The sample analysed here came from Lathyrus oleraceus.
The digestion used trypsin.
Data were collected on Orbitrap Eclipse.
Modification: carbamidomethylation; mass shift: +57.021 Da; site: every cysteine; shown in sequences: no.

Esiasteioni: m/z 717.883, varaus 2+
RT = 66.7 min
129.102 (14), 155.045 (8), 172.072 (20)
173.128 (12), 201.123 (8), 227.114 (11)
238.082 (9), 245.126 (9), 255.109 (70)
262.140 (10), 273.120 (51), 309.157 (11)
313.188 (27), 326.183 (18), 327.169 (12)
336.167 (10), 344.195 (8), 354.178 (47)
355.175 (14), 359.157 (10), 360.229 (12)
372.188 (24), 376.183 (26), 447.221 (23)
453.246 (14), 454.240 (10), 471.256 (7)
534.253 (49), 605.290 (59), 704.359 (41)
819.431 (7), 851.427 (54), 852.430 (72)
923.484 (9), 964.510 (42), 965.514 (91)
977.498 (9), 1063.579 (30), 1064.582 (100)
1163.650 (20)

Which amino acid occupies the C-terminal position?
That is lysine (K).

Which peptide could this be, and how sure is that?
GNTVVLFVASANDK
Probability correct: 0.99

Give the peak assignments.
129.10 = y1-H2O | 155.05 = b2-NH3 | 172.07 = b2 | 173.13 = internal-TV-CO | 201.12 = internal-TV | 245.13 = a3 | 255.11 = b3-H2O | 262.14 = y2 | 273.12 = b3 | 344.20 = a4 | 354.18 = b4-H2O | 359.16 = y3-NH3 | 360.23 = internal-VLF | 372.19 = b4 | 376.18 = y3 | 447.22 = y4 | 453.25 = b5-H2O | 471.26 = b5 | 534.25 = y5 | 605.29 = y6 | 704.36 = y7 | 851.43 = y8 | 964.51 = y9 | 1063.58 = y10

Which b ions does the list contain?
b2, b3, b4 and b5.

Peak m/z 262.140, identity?
m/z 262.140 is due to y2, that is, the last 2 residues (DK), charge 1+.